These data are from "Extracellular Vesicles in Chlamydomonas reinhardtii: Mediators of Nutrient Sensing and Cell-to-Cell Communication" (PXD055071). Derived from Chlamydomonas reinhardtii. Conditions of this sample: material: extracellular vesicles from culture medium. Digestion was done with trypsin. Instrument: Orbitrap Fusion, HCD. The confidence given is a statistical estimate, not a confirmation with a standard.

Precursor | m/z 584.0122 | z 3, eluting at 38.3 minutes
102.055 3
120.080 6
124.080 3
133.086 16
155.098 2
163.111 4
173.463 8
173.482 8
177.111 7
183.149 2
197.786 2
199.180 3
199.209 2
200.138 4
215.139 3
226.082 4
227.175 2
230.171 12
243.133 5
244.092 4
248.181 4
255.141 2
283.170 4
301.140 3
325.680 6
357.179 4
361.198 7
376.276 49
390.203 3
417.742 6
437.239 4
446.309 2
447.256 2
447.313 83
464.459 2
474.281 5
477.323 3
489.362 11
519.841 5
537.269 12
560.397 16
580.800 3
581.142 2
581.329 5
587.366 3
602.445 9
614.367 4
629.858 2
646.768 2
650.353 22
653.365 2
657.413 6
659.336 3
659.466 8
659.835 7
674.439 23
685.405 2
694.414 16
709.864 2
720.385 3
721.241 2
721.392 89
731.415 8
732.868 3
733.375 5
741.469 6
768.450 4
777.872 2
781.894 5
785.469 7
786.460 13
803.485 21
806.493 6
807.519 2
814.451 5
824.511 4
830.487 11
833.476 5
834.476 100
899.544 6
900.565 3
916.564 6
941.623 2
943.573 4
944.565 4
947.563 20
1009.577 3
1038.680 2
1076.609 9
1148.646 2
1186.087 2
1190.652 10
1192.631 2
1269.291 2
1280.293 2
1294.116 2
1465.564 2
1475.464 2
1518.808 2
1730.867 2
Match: [+229.1629]-C[+57.0215]FLALIENLAK[+229.1629]
Confidence: fairly high, 90%
Not ruled out: -
Formula: C75[13C]8H138N16[15N]2O20S
Precursor mass error: -6.7 ppm
Intensity explained: 64%
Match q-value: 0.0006
Measured neutral mass: 1749.015 Da
Residues the ladder does not order: none
Marked peaks: [(376.276, "y1"), (447.313, "y2"), (560.397, "y3"), (674.439, "y4"), (803.485, "y5"), (916.564, "y6"), (390.203, "b1"), (537.269, "b2"), (650.353, "b3"), (721.392, "b4"), (834.476, "b5"), (947.563, "b6"), (1076.609, "b7"), (1190.652, "b8"), (657.413, "y4-NH3"), (785.469, "y5-H2O"), (786.460, "y5-NH3"), (899.544, "y6-NH3"), (199.180, "LI-CO internal"), (215.139, "IE-CO internal"), (226.082, "EN-H2O internal"), (227.175, "LI internal"), (243.133, "IE internal"), (244.092, "EN internal"), (357.179, "IEN internal"), (102.055, "immonium E"), (120.080, "immonium F"), (230.171, "tag ion")]